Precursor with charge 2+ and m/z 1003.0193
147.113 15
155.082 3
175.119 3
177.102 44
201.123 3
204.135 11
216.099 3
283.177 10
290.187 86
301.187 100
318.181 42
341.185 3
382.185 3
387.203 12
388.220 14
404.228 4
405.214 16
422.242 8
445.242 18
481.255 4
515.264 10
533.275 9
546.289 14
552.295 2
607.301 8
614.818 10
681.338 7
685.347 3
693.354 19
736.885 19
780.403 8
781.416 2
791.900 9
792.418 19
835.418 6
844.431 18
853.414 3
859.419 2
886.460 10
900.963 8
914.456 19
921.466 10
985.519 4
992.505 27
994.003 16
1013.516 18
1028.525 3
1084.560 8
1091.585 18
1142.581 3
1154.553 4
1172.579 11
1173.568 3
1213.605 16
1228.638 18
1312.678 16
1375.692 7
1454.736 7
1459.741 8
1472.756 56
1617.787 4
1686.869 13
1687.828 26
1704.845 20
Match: (+57.02)-FLSQPFHVAEVFTGSPGK (prob. 0.75)
Observed mass: 2004.024 Da
Fragment ions: 301.19 [y3+], 290.19 [a2+], 1472.76 [y14+], 177.10 [a1+], 318.18 [b2+], 992.51 [y10+], 1687.83 [y16+], 1704.85 [b15+], 914.46 [b7+], 792.42 [y8+], 693.35 [y7+], 736.89 [y14++], 445.24 [y5+], 844.43 [y16++], 1228.64 [y12+], 1013.52 [b8+], 1091.59 [y11+], 405.21 [b3+], 1312.68 [b11+], 994.00 [precursor-H2O++], 1213.61 [b10+], 147.11 [y1+], 388.22 [y4+], 546.29 [y6+], 387.20 [b3-H2O+], 204.14 [y2+], 283.18 [y3-H2O+], 515.26 [b4-H2O+], 614.82 [y12++], 886.46 [a7+], 921.47 [y9+], 533.28 [b4+], 791.90 [y15-H2O++], 900.96 [y17++], 1459.74 [b12+], 607.30 [b10++], 1084.56 [b9+], 681.34 [PFHVAE internal], 1454.74 [y14-H2O+], 1375.69 [y13+], 835.42 [y16-H2O++], 481.26 [PFHV internal], 1617.79 [b14+], 201.12 [LS internal], 155.08 [PG internal], 382.19 [PFH internal], 216.10 [SQ internal], 552.30 [PFHVA internal]

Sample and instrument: Biological source: Burkholderia sp. H5.7(2011). The sample: strain: SRS-46; genome: SAMN08567954; material: cells; treatment: untreated (no uranium); dose: 0 µM uranium; time: 1 day; medium: 4 M medium with 0.04% yeast extract. The peptides come from proteins digested with trypsin. Note that the instrument was Q Exactive.